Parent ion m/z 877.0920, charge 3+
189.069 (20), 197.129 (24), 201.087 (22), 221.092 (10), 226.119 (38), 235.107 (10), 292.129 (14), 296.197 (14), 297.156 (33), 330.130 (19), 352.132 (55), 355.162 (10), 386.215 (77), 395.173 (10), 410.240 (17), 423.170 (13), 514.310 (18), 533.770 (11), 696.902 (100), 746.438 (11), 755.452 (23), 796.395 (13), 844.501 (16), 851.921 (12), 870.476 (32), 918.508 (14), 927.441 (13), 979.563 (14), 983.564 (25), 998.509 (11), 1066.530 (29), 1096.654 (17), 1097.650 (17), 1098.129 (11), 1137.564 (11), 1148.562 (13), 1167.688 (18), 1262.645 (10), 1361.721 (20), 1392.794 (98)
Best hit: TGDESGALPVPQESIMENVDQAITK
How sure: uncertain
Observed mass: 2628.254 Da
Annotated peaks:
* 851.921 = y15++
* 870.476 = y8-H2O
* 927.441 = b10
* 1148.562 = y10

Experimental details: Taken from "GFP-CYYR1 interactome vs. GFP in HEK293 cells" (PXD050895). Organism(s): Homo sapiens. Sample conditions: strain: HEK293; material: cell lysate; extract: GFP-Trap affinity pull-down. Proteins were subjected to digestion with trypsin. Acquisition details: instrument Q Exactive HF-X, fragmentation HCD.